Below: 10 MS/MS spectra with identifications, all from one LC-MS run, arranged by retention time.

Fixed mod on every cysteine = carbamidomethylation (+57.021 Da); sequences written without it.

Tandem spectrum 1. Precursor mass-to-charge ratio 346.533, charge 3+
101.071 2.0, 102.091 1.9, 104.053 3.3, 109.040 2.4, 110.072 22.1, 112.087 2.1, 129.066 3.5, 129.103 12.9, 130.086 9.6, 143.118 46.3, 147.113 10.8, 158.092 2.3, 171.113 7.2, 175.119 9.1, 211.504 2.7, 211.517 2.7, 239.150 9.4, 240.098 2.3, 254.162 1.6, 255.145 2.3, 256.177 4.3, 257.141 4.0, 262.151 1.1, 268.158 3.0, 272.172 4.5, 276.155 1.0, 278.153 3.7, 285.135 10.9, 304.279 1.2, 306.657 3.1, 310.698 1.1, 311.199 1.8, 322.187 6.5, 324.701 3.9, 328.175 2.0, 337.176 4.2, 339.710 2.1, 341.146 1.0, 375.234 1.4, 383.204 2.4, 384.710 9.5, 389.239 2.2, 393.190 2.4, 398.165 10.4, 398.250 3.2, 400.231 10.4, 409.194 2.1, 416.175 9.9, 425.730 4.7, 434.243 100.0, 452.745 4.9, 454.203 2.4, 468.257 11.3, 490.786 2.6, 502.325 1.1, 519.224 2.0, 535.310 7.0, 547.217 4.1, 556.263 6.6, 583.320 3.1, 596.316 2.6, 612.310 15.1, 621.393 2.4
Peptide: GLVRPDQPR [high]
Modified residues: none
Matched intensity: 55%
Residues whose order the peaks leave open: P5-D6
Assigned peaks:
175.119 y1
272.172 y2
400.231 y3
612.310 y5
306.657 y5(2+)
384.710 y6(2+)
434.243 y7(2+)
490.786 y8(2+)
171.113 b2
158.092 y1-17
254.162 y2-18
255.145 y2-17
383.204 y3-17
425.730 y7-17(2+)
143.118 a2
256.177 internal VR
341.146 internal PDQ
468.257 internal VRPD
101.071 Q immonium
112.087 R-17 immonium

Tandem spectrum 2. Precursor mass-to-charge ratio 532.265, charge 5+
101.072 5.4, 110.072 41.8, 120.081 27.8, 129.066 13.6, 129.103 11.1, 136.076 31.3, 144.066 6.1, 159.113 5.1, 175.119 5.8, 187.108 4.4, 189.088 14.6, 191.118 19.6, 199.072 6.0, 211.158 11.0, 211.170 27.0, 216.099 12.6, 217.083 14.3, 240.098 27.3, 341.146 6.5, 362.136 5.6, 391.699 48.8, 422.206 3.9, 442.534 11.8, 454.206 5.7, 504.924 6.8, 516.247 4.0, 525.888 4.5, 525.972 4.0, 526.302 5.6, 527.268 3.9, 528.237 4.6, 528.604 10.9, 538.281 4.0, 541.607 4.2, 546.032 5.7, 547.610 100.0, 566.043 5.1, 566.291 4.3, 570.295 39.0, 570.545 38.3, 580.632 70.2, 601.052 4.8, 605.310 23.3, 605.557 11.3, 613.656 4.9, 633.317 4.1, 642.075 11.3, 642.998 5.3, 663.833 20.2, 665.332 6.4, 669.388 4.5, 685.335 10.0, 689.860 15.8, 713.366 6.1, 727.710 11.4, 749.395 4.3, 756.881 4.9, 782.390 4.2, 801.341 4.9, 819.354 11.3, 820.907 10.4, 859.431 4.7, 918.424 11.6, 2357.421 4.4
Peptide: DTYPPSASVVGASVGGHRHPPGGGGGQR [fairly high]
Modified residues: none
Matched intensity: 57%
Residues whose order the peaks leave open: D1-T2, Y3-P4, P5-S8, G15-H17, R18-H19, P21-Q27
Assigned peaks:
175.119 y1
685.335 y8
782.390 y9
391.699 y9(2+)
538.281 y11(2+)
663.833 y14(2+)
713.366 y15(2+)
756.881 y16(2+)
504.924 y16(3+)
528.604 y17(3+)
820.907 y18(2+)
547.610 y18(3+)
580.632 y19(3+)
613.656 y20(3+)
727.710 y24(3+)
217.083 b2
819.354 b8
918.424 b9
199.072 b2-18
362.136 b3-18
801.341 b8-18
189.088 a2
129.066 internal GA
159.113 internal SV-28
187.108 internal SV
216.099 internal GAS
101.072 Q immonium
110.072 H immonium
136.076 Y immonium

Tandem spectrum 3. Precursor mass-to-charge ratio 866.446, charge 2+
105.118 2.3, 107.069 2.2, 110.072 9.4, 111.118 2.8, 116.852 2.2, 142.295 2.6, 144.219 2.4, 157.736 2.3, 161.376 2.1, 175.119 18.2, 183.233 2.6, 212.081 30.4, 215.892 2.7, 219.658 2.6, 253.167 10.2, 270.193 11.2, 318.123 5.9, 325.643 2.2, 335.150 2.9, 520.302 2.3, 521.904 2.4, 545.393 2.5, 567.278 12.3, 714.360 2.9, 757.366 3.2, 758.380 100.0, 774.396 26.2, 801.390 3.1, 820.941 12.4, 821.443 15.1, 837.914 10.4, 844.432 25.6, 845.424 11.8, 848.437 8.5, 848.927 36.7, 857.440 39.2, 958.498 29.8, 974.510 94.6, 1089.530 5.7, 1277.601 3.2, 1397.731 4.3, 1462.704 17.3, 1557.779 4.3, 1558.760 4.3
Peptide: LRGQSTDSLPQTICR [high]
Modified residues: only the fixed ones
Matched intensity: 66%
Residues whose order the peaks leave open: L1-R2, G3-Q4, S5-T6, P10-I13
Assigned peaks:
175.119 y1
335.150 y2
774.396 y6
974.510 y8
1089.530 y9
1277.601 y11
1462.704 y13
270.193 b2
758.380 b7
845.424 b8
958.498 b9
1397.731 b13
1557.779 b14
318.123 y2-17
757.366 y6-17
801.390 y14-17(2+)
253.167 b2-17
857.440 precursor-18(2+)

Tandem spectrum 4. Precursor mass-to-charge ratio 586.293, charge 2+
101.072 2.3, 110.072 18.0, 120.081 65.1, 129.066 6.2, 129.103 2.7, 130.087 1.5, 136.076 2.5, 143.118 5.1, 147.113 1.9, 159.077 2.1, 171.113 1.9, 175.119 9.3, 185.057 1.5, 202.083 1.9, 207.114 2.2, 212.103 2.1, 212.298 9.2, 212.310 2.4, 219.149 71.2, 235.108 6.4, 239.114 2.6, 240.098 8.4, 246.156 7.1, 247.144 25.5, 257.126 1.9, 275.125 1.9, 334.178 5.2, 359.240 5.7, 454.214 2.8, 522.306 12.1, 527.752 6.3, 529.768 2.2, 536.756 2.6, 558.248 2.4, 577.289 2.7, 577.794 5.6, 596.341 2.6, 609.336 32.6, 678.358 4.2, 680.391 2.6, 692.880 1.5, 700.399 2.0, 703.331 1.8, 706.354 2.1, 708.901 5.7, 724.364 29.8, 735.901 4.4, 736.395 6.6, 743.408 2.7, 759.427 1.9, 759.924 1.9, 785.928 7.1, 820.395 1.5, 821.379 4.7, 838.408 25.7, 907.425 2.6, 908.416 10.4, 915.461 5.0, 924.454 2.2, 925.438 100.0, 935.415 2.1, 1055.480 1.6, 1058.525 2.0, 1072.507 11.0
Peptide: VFSNN[Deamidated]SYLAR [high]
Modified residues: deamidation on N5
Matched intensity: 77%
Residues whose order the peaks leave open: none
Assigned peaks:
175.119 y1
246.156 y2
359.240 y3
522.306 y4
609.336 y5
724.364 y6
838.408 y7
925.438 y8
1072.507 y9
536.756 y9(2+)
247.144 b2
334.178 b3
706.354 y6-18
820.395 y7-18
821.379 y7-17
907.425 y8-18
454.214 y8-18(2+)
1055.480 y9-17
527.752 y9-18(2+)
908.416 b8-18
219.149 a2
577.289 precursor-18(2+)
202.083 internal SN
207.114 internal FS-28
235.108 internal FS
120.081 F immonium
136.076 Y immonium

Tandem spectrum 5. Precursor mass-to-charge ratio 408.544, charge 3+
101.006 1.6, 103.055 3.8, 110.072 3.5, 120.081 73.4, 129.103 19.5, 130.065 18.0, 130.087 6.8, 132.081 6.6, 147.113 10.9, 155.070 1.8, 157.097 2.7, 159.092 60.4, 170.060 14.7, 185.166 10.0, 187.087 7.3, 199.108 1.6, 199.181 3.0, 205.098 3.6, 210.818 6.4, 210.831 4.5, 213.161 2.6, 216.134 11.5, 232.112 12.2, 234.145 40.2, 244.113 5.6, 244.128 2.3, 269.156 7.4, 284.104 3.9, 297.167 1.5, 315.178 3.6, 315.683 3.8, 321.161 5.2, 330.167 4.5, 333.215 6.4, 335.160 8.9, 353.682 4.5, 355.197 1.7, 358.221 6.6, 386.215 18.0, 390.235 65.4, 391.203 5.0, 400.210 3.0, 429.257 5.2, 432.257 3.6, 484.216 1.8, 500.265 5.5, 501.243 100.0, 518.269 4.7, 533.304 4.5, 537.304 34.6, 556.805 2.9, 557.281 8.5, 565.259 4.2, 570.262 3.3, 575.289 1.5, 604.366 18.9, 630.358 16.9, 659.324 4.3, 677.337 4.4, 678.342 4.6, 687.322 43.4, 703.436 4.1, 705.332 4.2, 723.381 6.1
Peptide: RGTADWFGVSK [high]
Modified residues: none
Matched intensity: 71%
Residues whose order the peaks leave open: R1-T3
Assigned peaks:
147.113 y1
234.145 y2
333.215 y3
390.235 y4
537.304 y5
269.156 y5(2+)
723.381 y6
315.178 b3
386.215 b4
501.243 b5
687.322 b6
129.103 y1-18
130.087 y1-17
216.134 y2-18
353.682 y6-17(2+)
297.167 b3-18
484.216 b5-17
335.160 b6-18(2+)
358.221 a4
659.324 a6
157.097 internal GV
205.098 internal FG
244.128 internal GVS
120.081 F immonium
159.092 W immonium

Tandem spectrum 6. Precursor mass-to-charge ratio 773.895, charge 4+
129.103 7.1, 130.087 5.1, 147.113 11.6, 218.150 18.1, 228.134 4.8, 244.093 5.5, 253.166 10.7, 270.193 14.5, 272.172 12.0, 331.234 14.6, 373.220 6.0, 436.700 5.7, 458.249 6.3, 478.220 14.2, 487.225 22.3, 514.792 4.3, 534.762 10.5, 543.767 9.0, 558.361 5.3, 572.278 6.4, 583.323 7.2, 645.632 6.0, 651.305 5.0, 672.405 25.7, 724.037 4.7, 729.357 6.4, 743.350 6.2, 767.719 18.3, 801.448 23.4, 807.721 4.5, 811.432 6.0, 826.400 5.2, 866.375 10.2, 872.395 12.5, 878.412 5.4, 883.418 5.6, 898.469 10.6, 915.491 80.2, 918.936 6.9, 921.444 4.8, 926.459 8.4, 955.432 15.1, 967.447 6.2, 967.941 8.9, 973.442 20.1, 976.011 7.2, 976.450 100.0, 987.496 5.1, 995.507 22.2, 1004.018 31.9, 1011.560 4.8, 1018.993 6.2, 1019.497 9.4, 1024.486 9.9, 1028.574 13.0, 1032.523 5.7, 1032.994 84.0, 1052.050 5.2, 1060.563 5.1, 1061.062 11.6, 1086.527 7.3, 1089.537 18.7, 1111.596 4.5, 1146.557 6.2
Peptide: IRPSECETLGSNLGHNADLLNENNILAK [high]
Modified residues: only the fixed ones
Matched intensity: 86%
Residues whose order the peaks leave open: I1-R2, P3-E5, S11-L13, G14-H15, N24-I25
Assigned peaks:
147.113 y1
218.150 y2
331.234 y3
558.361 y5
672.405 y6
801.448 y7
915.491 y8
458.249 y8(2+)
1028.574 y9
514.792 y9(2+)
1004.018 y19(2+)
1060.563 y20(2+)
270.193 b2
583.323 b5
743.350 b6
872.395 b7
436.700 b7(2+)
973.442 b8
487.225 b8(2+)
1086.527 b9
543.767 b9(2+)
572.278 b10(2+)
729.357 b13(2+)
826.400 b15(2+)
883.418 b16(2+)
918.936 b17(2+)
976.450 b18(2+)
651.305 b18(3+)
1032.994 b19(2+)
1089.537 b20(2+)
1146.557 b21(2+)
807.721 b22(3+)
921.444 b25(3+)
129.103 y1-18
130.087 y1-17
898.469 y8-17
995.507 y19-17(2+)
1052.050 y20-17(2+)
253.166 b2-17
955.432 b8-18
478.220 b8-18(2+)
534.762 b9-18(2+)
967.447 b18-18(2+)
967.941 b18-17(2+)
1024.486 b19-17(2+)
228.134 internal NL
244.093 internal NE
1061.062 y20(2+) M+1

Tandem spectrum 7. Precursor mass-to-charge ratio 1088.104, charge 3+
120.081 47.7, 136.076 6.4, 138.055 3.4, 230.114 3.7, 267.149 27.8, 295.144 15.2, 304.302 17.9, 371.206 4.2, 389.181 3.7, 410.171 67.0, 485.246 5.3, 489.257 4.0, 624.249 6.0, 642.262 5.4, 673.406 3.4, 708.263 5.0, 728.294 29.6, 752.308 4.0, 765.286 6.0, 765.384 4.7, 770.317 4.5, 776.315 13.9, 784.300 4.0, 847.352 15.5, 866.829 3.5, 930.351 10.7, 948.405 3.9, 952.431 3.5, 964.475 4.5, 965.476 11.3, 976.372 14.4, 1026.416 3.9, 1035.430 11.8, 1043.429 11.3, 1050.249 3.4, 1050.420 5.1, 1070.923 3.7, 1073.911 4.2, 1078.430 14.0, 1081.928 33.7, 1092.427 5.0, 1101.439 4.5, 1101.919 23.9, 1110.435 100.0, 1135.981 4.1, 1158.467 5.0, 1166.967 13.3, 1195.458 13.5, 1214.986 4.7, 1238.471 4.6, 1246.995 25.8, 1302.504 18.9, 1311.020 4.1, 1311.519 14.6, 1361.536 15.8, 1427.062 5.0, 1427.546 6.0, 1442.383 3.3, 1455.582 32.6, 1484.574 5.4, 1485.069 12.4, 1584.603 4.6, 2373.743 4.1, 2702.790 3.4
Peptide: FFDMTQCIGPNGYM[Oxidation]EPYCSTACMNSHK [high]
Modified residues: oxidation on M14
Matched intensity: 84%
Residues whose order the peaks leave open: P10-N11, G12-M14, P16-Y17, C22-M23, S25-K27
Assigned peaks:
371.206 y3
485.246 y4
776.315 y6
847.352 y7
948.405 y8
1035.430 y9
1195.458 y10
1455.582 y12
728.294 y12(2+)
1584.603 y13
976.372 y16(2+)
1081.928 y18(2+)
1110.435 y19(2+)
1166.967 y20(2+)
1246.995 y21(2+)
1311.020 y22(2+)
1361.536 y23(2+)
1427.062 y24(2+)
1484.574 y25(2+)
295.144 b2
410.171 b3
642.262 b5
770.317 b6
930.351 b7
1043.429 b8
784.300 y13-17(2+)
1078.430 y19-64(2+)
1101.439 y19-18(2+)
1101.919 y19-17(2+)
1158.467 y20-17(2+)
1214.986 y21-64(2+)
1238.471 y21-17(2+)
1302.504 y22-17(2+)
624.249 b5-18
752.308 b6-18
1026.416 b8-17
267.149 a2
230.114 internal TQ
708.263 internal PNGYM[Oxidation]E
120.081 F immonium
136.076 Y immonium
1485.069 y25(2+) M+1

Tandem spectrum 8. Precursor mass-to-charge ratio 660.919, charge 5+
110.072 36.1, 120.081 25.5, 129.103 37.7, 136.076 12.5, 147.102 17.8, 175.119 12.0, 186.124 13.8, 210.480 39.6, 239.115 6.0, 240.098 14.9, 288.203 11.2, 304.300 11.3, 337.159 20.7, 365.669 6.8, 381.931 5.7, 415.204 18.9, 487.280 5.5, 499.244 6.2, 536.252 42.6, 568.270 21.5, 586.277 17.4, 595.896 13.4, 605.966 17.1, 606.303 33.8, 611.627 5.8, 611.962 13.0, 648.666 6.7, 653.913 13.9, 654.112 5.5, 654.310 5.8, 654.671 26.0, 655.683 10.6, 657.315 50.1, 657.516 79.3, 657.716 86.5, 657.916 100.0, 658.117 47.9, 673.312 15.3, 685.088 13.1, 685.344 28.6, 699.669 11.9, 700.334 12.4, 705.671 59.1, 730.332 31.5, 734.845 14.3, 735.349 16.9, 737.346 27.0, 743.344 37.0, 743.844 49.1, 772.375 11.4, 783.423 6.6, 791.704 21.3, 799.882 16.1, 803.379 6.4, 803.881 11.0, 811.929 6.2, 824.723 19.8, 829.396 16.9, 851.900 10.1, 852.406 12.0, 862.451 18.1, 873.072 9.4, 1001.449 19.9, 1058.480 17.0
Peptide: RNPMSVSNDGKPSDLPHTFEYVVGHTMER [high]
Modified residues: none
Matched intensity: 78%
Residues whose order the peaks leave open: R1-M4, N8-D9, P12-D14, T18-E20, T26-E28
Assigned peaks:
175.119 y1
536.252 y4
673.312 y5
337.159 y5(2+)
730.332 y6
365.669 y6(2+)
829.396 y7
415.204 y7(2+)
734.845 y12(2+)
803.379 y13(2+)
851.900 y14(2+)
568.270 y14(3+)
605.966 y15(3+)
705.671 y18(3+)
499.244 b4
586.277 b5
685.344 b6
772.375 b7
1001.449 b9
1058.480 b10
743.344 b14(2+)
799.882 b15(2+)
611.627 b17(3+)
737.346 b20(3+)
791.704 b21(3+)
824.723 b22(3+)
657.315 precursor-18(5+)
657.516 precursor-17(5+)
186.124 internal GK
239.115 internal HT
110.072 H immonium
120.081 F immonium
136.076 Y immonium
606.303 y15(3+) M+1
657.716 precursor-17(5+) M+1
657.916 precursor-17(5+) M+2
658.117 precursor-17(5+) M+3
735.349 y12(2+) M+1
743.844 b14(2+) M+1
803.881 y13(2+) M+1
852.406 y14(2+) M+1

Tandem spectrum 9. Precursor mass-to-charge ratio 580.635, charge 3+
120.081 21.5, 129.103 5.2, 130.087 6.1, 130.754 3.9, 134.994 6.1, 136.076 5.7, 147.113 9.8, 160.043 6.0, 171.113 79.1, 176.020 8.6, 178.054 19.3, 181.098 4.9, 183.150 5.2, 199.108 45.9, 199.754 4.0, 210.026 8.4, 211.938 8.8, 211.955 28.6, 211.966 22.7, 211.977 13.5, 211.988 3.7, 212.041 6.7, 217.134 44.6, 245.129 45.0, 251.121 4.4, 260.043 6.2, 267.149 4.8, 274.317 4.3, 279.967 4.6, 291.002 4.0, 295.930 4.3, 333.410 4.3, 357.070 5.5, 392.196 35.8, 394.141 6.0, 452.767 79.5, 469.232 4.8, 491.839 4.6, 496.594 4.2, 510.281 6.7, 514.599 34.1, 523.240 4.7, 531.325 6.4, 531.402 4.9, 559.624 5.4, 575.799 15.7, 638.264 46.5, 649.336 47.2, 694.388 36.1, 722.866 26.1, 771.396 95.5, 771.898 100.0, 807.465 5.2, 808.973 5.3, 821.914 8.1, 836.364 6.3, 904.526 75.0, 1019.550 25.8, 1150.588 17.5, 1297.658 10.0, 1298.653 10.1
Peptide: PTPFFMDPIYRVEK [high]
Modified residues: none
Matched intensity: 82%
Residues whose order the peaks leave open: R11-E13
Assigned peaks:
147.113 y1
531.325 y4
694.388 y5
807.465 y6
904.526 y7
452.767 y7(2+)
1019.550 y8
510.281 y8(2+)
1150.588 y9
575.799 y9(2+)
1297.658 y10
649.336 y10(2+)
722.866 y11(2+)
771.396 y12(2+)
514.599 y12(3+)
821.914 y13(2+)
199.108 b2
836.364 b7
129.103 y1-18
130.087 y1-17
181.098 b2-18
171.113 a2
217.134 internal PF-28
245.129 internal PF
392.196 internal PFF
394.141 internal FMD
523.240 internal PFFM
638.264 internal PFFMD
120.081 F immonium
136.076 Y immonium
771.898 y12(2+) M+1
1298.653 y10 M+1

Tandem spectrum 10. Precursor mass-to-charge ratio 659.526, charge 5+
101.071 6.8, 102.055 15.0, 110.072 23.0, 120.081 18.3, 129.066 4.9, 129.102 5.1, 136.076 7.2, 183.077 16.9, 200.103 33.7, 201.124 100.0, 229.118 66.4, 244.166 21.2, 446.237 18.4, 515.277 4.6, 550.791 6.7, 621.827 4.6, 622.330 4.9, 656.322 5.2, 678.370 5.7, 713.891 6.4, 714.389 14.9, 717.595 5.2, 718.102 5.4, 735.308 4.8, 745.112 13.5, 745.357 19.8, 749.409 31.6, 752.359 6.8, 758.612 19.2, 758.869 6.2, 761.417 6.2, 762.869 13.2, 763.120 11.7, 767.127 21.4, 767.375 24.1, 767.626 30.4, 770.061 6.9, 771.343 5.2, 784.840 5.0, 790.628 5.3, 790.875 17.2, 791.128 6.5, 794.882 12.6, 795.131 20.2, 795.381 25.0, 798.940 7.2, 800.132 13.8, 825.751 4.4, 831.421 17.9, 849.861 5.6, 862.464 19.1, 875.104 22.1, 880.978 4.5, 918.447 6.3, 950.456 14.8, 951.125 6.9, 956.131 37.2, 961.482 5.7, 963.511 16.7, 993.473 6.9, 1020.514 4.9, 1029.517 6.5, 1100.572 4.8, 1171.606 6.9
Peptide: VEAQNEMGQHIHCYVAALAAHTTFLEQPK [high]
Modified residues: only the fixed ones
Matched intensity: 54%
Residues whose order the peaks leave open: V1-E2, A3-Q4, N5-E6, G8-Y14, F24-Q27, P28-K29
Assigned peaks:
244.166 y2
761.417 y6
862.464 y7
963.511 y8
1100.572 y9
550.791 y9(2+)
1171.606 y10
621.827 y11(2+)
678.370 y12(2+)
713.891 y13(2+)
749.409 y14(2+)
798.940 y15(2+)
831.421 y22(3+)
875.104 y23(3+)
956.131 y25(3+)
229.118 b2
129.102 y1-18
1020.514 y18-17(2+)
201.124 a2
200.103 internal AQ
101.071 Q immonium
102.055 E immonium
110.072 H immonium
120.081 F immonium
136.076 Y immonium
622.330 y11(2+) M+1

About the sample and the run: The analysed material came from Homo sapiens. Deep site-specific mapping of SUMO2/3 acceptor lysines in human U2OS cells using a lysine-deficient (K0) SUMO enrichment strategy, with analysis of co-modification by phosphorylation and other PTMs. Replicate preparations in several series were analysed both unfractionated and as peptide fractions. Conditions of this sample: strain: U2OS; material: cells; method: Q Exactive HF; fraction: F5. The protease used was trypsin. Frag. method: HCD.